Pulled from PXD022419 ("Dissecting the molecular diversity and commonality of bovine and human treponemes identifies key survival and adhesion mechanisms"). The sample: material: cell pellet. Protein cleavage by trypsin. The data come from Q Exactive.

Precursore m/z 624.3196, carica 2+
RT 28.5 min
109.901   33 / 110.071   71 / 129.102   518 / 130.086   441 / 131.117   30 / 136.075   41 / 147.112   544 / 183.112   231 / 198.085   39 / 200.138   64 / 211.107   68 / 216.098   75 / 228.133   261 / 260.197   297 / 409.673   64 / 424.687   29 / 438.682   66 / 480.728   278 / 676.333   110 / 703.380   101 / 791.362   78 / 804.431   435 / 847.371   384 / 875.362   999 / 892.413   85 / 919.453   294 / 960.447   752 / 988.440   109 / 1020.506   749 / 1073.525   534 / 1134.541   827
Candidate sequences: no confident match
Neutral mass: 1246.625 Da